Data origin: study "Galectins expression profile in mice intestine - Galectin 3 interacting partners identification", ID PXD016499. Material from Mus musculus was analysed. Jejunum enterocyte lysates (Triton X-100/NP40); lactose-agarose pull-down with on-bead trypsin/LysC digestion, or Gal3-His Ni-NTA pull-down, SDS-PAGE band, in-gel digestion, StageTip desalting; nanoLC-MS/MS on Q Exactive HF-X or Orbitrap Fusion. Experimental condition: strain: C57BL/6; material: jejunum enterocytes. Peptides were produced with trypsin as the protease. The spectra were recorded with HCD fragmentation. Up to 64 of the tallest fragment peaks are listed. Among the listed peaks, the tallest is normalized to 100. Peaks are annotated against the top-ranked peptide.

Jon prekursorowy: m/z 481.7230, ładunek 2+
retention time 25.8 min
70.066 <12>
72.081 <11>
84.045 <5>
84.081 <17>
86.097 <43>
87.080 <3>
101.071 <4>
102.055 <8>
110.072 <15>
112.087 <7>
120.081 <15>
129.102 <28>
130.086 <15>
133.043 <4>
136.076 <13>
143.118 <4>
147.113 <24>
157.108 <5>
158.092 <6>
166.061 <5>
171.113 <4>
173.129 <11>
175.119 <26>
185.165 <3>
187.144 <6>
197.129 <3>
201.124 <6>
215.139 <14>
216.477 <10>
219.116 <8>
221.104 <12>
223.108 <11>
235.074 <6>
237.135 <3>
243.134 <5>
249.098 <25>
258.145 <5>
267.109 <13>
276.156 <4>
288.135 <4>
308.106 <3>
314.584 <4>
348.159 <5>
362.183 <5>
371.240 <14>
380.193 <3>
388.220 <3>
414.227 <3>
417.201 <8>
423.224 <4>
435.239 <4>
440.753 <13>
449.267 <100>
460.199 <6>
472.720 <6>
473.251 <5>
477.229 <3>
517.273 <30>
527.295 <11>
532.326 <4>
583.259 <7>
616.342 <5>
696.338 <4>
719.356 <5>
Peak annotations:
- 86.097: imm. L/I
- 129.102: y1-H2O
- 249.098: b2-H2O
- 147.113: y1
- 84.081: imm. K-NH3
- 130.086: y1-NH3
- 120.081: imm. F
- 110.072: imm. H
- 267.109: b2
- 417.201: y6++
- 102.055: a1
- 583.259: y4
- 472.720: precursor-H2O++
- 84.045: imm. E-H2O
- 258.145: y2-H2O
- 362.183: b3-H2O
- 696.338: y5
- 276.156: y2
- 423.224: y3
- 133.043: imm. C(cam)
- 380.193: b3
Sequence: EHIC[Carbamidomethyl]FEK
Confidence: 99%
Alternative assignments: none found
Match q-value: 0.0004
Protein match: Oxidoreductase NAD-binding domain-containing protein 1 (Oxnad1, Q8VE38)
Protein's organism: Mus musculus
Stretches of unproven order: none